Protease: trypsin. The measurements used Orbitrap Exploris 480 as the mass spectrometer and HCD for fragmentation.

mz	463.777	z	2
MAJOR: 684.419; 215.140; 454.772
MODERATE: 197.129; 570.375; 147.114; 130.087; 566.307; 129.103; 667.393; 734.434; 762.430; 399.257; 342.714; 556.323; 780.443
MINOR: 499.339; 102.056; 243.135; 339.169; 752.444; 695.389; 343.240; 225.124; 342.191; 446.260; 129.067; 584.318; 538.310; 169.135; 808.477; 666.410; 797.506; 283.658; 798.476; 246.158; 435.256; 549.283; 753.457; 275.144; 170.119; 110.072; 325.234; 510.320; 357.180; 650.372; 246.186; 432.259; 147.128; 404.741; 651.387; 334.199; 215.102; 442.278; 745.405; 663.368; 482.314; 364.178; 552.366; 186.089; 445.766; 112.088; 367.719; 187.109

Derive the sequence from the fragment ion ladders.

Taking the precursor at m/z 463.777 with its charge of 2+, we get a neutral mass of 925.539 Da.

y ladder as read from the C-terminus, with water plus a proton (19.018) as the base:
y1 147.114: +128.096 = K
y2 246.186: +99.072 = V
y3 343.240: +97.054 = P
y4 499.339: +156.099 = R
y5 570.375: +71.036 = A
y6 684.419: +114.044 = N
y7 797.506: +113.087 = L/I
MH+ minus the last y ion: 129.04 = E

The b ladder begins at 1.007 (a proton) and is read from the N-terminus:
b2 243.135: +242.128 = possibly E + L/I, or K + N (order not shown)
b3 357.180: +114.045 = N
b5 584.318: +227.138 = possibly A + R, or L/I + N, or Q + V (order not shown)
b7 780.443: +196.125 = possibly P + V (order not shown)
From the final b ion to the whole peptide (MH+ minus water): 128.09 = K

Assigned peptide EINARPVK, theoretical mass 925.535 Da. The mass differences alone cannot distinguish L from I.

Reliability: 99%
Peak labels:
147.11  y1
246.19  y2
343.24  y3
499.34  y4
570.38  y5
684.42  y6
342.71  y6++
797.51  y7
399.26  y7++
243.14  b2
357.18  b3
584.32  b5
780.44  b7
129.10  y1-H2O
130.09  y1-NH3
482.31  y4-NH3
667.39  y6-NH3
334.20  y6-NH3++
225.12  b2-H2O
339.17  b3-H2O
566.31  b5-H2O
283.66  b5-H2O++
663.37  b6-H2O
762.43  b7-H2O
102.06  a1
215.14  a2
556.32  a5
752.44  a7
454.77  precursor-H2O++
169.14  int(PV-CO)
186.09  int(NA)
197.13  int(PV)
342.19  int(NAR)
112.09  imm. R-NH3